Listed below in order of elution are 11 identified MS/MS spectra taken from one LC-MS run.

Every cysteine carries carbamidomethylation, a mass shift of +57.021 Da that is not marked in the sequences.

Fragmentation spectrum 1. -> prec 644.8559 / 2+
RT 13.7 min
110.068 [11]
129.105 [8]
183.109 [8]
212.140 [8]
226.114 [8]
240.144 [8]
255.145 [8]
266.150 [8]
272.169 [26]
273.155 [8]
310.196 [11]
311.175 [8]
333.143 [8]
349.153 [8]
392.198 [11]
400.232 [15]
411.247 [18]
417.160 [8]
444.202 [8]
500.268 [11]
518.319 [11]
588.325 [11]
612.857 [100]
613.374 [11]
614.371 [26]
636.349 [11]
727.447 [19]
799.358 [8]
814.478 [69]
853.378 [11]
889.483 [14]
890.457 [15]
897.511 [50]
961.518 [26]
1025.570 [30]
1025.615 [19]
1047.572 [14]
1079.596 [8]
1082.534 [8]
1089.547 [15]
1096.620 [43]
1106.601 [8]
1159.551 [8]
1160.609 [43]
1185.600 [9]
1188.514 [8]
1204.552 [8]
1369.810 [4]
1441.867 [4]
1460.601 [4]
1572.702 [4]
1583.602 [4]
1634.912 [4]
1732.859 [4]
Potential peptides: {"KAQM[Oxidation]SLTIQPR": "99%"}
Annotated peaks: 255.145 (y_2-NH3), 272.169 (y_2), 311.175 (b_3-NH3), 400.232 (y_3), 500.268 (b_9-H2O^2), 612.857 (precursor-CH4SO^2), 614.371 (y_5), 636.349 (precursor-NH3^2), 727.447 (y_6), 814.478 (y_7), 889.483 (b_8), 897.511 (y_8-CH4SO), 961.518 (y_8), 1025.570 (y_9-CH4SO), 1096.620 (y_10-CH4SO), 1160.609 (y_10)

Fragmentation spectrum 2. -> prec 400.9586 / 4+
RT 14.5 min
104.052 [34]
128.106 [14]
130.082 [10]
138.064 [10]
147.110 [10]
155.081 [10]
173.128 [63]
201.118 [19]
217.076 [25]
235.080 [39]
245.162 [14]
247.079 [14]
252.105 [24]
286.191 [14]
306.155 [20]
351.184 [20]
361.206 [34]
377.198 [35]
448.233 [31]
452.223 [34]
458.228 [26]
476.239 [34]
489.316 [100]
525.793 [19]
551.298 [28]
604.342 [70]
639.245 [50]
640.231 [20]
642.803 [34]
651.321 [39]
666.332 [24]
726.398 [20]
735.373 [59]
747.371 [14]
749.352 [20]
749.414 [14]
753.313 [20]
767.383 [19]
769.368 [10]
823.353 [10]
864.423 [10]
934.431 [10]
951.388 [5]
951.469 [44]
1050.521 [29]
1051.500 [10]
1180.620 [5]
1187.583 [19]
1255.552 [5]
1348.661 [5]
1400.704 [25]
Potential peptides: {"VTVNHVSEMDSVRK": "99%"}
Annotated peaks: 104.052 (imm(M)), 147.110 (y_1), 173.128 (a_2), 245.162 (y_4^2), 286.191 (y_2-NH3), 476.239 (y_8^2), 489.316 (y_4), 551.298 (b_5), 604.342 (y_5), 642.803 (y_11-NH3^2), 651.321 (y_11^2), 735.373 (y_6), 864.423 (y_7), 934.431 (y_8-NH3), 951.469 (y_8), 1050.521 (y_9), 1187.583 (y_10), 1400.704 (y_12)

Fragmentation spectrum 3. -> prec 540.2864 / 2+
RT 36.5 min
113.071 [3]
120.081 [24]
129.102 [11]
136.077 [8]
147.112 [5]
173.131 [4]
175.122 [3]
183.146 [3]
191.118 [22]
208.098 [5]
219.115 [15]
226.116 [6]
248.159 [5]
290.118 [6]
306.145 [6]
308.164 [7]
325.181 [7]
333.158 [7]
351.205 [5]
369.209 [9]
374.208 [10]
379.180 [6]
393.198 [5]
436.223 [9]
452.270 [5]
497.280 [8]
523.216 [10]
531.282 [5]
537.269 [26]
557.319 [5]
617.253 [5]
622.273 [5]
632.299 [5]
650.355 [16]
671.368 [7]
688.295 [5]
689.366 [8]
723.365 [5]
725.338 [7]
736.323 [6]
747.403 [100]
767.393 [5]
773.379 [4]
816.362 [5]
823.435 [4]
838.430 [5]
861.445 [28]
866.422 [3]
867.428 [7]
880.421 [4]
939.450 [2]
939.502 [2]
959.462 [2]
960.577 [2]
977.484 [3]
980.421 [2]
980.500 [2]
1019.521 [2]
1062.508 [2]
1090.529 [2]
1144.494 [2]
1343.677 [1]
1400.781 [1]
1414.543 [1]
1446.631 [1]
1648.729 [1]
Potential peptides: {"AFNPITGMTK": "90%"}
Annotated peaks: 120.081 (imm(F)), 129.102 (y_1-H2O), 147.112 (y_1), 191.118 (a_2), 219.115 (b_2), 248.159 (y_2), 290.118 (int(TGM)), 333.158 (b_3), 374.208 (y_7^2), 436.223 (y_4), 531.282 (precursor-H2O^2), 537.269 (y_5), 650.355 (y_6), 747.403 (y_7), 861.445 (y_8)

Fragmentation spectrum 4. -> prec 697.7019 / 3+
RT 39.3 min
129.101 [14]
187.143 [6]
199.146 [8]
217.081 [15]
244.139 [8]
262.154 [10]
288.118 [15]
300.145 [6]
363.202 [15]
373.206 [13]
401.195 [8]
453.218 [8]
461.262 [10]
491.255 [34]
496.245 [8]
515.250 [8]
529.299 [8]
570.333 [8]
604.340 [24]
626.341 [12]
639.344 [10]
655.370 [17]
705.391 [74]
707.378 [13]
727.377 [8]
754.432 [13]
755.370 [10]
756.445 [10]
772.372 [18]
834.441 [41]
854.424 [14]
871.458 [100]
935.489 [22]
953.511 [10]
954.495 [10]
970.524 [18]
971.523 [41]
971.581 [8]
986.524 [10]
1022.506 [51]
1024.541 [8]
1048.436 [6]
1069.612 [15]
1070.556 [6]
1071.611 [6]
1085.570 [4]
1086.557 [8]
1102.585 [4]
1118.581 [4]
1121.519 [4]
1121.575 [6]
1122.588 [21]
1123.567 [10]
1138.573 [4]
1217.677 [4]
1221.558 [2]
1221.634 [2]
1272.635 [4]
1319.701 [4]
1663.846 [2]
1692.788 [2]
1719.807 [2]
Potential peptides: {"SEALNKEVVVSTETLQTSR": "99%"}
Annotated peaks: 199.146 (int(VV)), 217.081 (b_2), 244.139 (y_2-H2O), 262.154 (y_2), 288.118 (b_3), 363.202 (y_3), 491.255 (y_4), 515.250 (b_5), 604.340 (y_5), 705.391 (y_6), 755.370 (b_7-NH3), 772.372 (b_7), 834.441 (y_7), 854.424 (b_8-NH3), 871.458 (b_8), 935.489 (y_8), 953.511 (b_9-NH3), 970.524 (b_9), 1022.506 (y_9), 1121.575 (y_10), 1319.701 (y_12)

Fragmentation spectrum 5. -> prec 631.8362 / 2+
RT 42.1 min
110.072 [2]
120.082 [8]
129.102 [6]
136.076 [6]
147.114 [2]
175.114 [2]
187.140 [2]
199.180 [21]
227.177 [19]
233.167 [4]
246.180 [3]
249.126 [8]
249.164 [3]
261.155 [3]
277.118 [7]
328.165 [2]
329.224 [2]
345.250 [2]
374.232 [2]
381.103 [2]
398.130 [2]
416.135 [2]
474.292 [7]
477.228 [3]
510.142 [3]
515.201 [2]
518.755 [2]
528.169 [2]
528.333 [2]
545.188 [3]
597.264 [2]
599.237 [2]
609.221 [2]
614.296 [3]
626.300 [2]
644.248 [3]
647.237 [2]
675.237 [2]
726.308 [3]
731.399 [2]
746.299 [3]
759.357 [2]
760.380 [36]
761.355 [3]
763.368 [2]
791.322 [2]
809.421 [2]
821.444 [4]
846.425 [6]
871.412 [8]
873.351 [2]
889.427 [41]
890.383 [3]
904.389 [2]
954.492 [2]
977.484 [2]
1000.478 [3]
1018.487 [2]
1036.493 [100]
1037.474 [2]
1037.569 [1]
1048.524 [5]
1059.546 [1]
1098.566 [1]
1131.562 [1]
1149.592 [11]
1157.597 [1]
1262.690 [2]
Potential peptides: {"ILFQGDDEVVK": "99%"}
Annotated peaks: 120.082 (imm(F)), 129.102 (y_1-H2O), 147.114 (y_1), 199.180 (a_2), 227.177 (b_2), 246.180 (y_2), 345.250 (y_3), 474.292 (y_4), 518.755 (y_9^2), 761.355 (y_7), 871.412 (y_8-H2O), 889.427 (y_8), 1000.478 (b_9-NH3), 1018.487 (y_9-H2O), 1036.493 (y_9), 1098.566 (b_10-H2O), 1131.562 (y_10-H2O), 1149.592 (y_10)

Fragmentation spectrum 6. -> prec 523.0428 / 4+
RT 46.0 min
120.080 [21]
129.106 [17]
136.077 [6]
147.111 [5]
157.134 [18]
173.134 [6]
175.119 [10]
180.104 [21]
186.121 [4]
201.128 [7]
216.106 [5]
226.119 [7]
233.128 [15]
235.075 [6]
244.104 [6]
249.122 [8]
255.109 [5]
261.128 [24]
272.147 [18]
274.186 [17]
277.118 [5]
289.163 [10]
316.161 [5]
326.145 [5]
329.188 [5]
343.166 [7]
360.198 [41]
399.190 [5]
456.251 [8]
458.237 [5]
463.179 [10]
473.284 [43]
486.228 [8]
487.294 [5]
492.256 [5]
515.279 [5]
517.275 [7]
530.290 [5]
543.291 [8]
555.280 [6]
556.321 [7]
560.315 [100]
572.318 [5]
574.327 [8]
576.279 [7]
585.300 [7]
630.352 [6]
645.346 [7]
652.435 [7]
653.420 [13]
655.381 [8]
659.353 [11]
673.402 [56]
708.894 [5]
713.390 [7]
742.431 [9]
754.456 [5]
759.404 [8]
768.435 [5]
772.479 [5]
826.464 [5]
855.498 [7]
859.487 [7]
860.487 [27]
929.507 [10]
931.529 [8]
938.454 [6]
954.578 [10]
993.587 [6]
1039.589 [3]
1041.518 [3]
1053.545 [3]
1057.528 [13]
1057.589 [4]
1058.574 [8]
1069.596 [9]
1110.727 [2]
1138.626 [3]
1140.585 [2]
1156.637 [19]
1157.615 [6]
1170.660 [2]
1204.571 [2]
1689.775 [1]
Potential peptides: {"LM[Oxidation]SDLKKPGAPYVLSLANR": "99%"}
Annotated peaks: 136.077 (imm(Y)), 175.119 (y_1), 226.119 (int(PGA)), 233.128 (a_2), 235.075 (int(M[Oxidation]S)), 261.128 (b_2), 272.147 (y_5-NH3^2), 289.163 (y_2), 343.166 (y_3-NH3), 360.198 (y_3), 399.190 (b_4-CH4SO), 456.251 (y_4-NH3), 463.179 (b_4), 473.284 (y_4), 543.291 (y_5-NH3), 560.315 (y_5), 572.318 (y_11-NH3^2), 576.279 (b_5), 655.381 (y_6-H2O), 659.353 (b_12^2), 673.402 (y_6), 708.894 (b_13^2), 754.456 (y_7-H2O), 772.479 (y_7), 929.507 (b_8), 1057.589 (b_10)

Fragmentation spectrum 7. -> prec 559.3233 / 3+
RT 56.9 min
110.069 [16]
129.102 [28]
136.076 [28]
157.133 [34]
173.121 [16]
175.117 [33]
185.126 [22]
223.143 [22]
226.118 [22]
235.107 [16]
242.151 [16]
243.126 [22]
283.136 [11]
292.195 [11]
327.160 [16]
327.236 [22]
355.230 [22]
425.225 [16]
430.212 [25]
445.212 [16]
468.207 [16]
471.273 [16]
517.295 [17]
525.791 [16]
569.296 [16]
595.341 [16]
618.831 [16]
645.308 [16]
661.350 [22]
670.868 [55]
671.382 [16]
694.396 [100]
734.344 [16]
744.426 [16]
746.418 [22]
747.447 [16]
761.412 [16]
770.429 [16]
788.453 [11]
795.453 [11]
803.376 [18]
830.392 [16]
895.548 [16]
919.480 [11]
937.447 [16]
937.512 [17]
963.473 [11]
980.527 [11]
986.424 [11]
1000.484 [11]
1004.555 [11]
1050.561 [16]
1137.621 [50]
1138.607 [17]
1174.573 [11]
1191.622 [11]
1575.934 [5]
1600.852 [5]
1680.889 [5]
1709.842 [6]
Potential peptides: {"ALGIAISLDQPHTALR": "90%"}
Annotated peaks: 110.069 (imm(H)), 157.133 (a_2), 175.117 (y_1), 185.126 (b_2), 242.151 (b_3), 327.236 (a_4), 355.230 (b_4), 525.791 (y_9^2), 569.296 (y_10^2), 661.350 (y_12^2), 694.396 (y_6), 746.418 (y_14^2), 919.480 (y_8-H2O), 1050.561 (y_9), 1137.621 (y_10)

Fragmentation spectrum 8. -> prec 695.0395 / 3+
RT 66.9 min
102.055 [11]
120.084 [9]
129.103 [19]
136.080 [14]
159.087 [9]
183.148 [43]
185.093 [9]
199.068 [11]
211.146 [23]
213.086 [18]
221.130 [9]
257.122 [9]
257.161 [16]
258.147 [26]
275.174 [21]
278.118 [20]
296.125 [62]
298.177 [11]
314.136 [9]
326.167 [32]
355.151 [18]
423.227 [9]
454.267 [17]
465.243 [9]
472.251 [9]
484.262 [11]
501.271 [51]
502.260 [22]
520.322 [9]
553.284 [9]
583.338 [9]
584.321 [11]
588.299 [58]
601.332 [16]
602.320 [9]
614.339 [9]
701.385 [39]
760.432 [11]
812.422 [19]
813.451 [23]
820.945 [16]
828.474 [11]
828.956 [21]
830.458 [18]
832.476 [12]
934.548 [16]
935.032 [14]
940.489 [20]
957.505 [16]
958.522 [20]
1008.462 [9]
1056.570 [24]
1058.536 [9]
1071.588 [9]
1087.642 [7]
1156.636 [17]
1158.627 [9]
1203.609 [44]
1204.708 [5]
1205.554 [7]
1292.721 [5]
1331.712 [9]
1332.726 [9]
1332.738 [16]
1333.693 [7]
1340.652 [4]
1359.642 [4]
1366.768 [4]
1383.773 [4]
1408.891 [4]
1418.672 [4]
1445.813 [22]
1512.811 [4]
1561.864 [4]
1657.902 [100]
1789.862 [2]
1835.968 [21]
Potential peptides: {"ESPLPDIKFVQQLSPEQK": "99%"}
Annotated peaks: 102.055 (a_1), 129.103 (y_1-H2O), 199.068 (b_2-H2O), 257.161 (y_2-H2O), 258.147 (y_2-NH3), 275.174 (y_2), 296.125 (b_3-H2O), 298.177 (int(SPL)), 314.136 (b_3), 423.227 (int(PLPD)), 454.267 (int(PDIK)), 501.271 (y_4), 588.299 (y_5), 602.320 (y_10^2), 701.385 (y_6), 812.422 (y_7-NH3), 828.956 (y_14^2), 940.489 (y_8-NH3), 957.505 (y_8), 1056.570 (y_9)

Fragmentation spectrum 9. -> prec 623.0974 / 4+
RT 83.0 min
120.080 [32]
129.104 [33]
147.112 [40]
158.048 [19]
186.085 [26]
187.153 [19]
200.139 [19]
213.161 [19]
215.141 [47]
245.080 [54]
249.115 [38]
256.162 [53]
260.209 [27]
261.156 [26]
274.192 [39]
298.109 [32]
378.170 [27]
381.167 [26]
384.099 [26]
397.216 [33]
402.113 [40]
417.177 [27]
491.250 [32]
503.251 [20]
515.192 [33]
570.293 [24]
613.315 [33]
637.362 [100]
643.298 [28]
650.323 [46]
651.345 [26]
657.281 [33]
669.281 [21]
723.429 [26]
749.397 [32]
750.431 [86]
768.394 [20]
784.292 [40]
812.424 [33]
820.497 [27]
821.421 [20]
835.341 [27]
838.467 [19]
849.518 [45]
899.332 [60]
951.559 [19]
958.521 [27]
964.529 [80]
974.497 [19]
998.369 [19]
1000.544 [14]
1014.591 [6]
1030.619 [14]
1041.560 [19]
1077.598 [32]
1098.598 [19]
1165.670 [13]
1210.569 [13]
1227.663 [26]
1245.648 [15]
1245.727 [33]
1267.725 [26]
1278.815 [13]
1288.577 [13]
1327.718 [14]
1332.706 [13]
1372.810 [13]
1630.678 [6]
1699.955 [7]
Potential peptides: {"ANEFLEVGKKQPALDVLYDVIK": "90%"}
Annotated peaks: 120.080 (imm(F)), 147.112 (y_1), 186.085 (b_2), 298.109 (b_3-NH3), 491.250 (int(DVLY)), 637.362 (y_5), 750.431 (y_6), 812.424 (b_15-NH3^2), 849.518 (y_7), 964.529 (y_8), 1014.591 (y_18^2), 1077.598 (y_9), 1098.598 (b_10-H2O), 1245.727 (y_11)

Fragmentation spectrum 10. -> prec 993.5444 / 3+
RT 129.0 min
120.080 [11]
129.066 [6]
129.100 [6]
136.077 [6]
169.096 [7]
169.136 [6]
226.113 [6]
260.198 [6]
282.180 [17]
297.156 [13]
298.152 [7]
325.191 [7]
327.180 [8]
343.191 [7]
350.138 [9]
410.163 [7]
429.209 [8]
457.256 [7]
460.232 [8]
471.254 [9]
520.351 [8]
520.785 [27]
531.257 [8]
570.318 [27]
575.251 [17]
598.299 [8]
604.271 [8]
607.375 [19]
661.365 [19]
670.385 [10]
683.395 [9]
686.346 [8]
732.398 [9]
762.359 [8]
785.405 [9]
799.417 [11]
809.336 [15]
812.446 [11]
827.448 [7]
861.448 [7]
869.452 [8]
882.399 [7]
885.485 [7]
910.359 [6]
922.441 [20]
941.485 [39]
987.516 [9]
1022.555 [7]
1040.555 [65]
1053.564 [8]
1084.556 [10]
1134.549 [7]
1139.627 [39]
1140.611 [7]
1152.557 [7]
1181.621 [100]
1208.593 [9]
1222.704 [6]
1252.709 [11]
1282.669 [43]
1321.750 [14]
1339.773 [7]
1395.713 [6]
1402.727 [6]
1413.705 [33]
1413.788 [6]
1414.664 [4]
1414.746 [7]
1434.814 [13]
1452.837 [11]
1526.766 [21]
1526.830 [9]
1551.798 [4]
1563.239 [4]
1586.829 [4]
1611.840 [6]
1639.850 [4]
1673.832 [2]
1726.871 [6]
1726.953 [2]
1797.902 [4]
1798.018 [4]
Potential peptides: {"AALKGELEEVVLSLLMTPAQYDSFLLK": "99%"}
Annotated peaks: 120.080 (imm(F)), 136.077 (imm(Y)), 169.096 (int(PA)), 260.198 (y_2), 297.156 (int(PAQ)), 471.254 (b_9^2), 520.351 (y_4), 520.785 (b_10^2), 570.318 (b_6), 607.375 (y_5), 661.365 (b_13-H2O^2), 670.385 (b_13^2), 683.395 (b_7), 812.446 (b_8), 885.485 (y_7), 941.485 (b_9), 1022.555 (b_10-H2O), 1040.555 (b_10), 1084.556 (y_9), 1139.627 (b_11), 1181.621 (y_10), 1252.709 (b_12), 1282.669 (y_11), 1321.750 (b_13-H2O), 1339.773 (b_13), 1395.713 (y_12-H2O), 1413.705 (y_12), 1434.814 (b_14-H2O), 1452.837 (b_14), 1526.766 (y_13), 1639.850 (y_14), 1798.018 (b_17)

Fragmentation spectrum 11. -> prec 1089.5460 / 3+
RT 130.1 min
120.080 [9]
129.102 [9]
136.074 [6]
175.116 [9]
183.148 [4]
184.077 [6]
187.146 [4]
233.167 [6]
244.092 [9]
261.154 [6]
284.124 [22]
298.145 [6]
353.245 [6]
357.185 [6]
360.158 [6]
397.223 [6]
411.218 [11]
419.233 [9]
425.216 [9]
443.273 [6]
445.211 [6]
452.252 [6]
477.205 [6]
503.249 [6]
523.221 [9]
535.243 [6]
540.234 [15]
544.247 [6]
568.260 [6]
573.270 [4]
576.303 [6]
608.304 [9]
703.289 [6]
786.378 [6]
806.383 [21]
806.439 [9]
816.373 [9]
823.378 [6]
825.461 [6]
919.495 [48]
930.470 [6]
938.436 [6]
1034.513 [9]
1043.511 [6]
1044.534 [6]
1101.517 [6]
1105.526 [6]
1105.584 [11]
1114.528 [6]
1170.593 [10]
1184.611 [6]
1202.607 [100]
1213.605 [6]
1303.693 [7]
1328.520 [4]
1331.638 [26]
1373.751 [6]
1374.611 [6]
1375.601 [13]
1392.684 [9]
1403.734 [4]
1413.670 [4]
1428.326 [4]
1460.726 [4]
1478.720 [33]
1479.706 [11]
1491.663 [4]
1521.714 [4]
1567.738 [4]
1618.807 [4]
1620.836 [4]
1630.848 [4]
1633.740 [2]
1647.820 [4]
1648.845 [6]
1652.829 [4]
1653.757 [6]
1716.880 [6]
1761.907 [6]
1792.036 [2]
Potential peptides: {"DLFSLNPNNVDYLLGLFEPADLPYELER": "90%"}
Annotated peaks: 120.080 (imm(F)), 136.074 (imm(Y)), 175.116 (y_1), 284.124 (int(PAD)), 425.216 (int(PNNV)), 445.211 (b_4-H2O), 503.249 (int(LPYE)), 535.243 (int(YELE)), 576.303 (b_5), 919.495 (y_7), 1034.513 (y_8), 1184.611 (y_10-H2O), 1202.607 (y_10), 1331.638 (y_11), 1374.611 (b_12-H2O), 1375.601 (b_12-NH3), 1460.726 (y_12-H2O), 1478.720 (y_12), 1618.807 (b_14), 1648.845 (y_14), 1761.907 (y_15)

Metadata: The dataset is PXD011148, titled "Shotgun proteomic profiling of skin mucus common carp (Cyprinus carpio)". The sample originates from Cyprinus carpio. Experimental condition: material: skin mucus; treatment: Ichthyophthirius multifiliis exposure by cohabitation; time: 9 days post-exposure; group: exposed 9 days. Protease for the digest: trypsin. The mass spectrometer used for acquisition was TripleTOF 5600.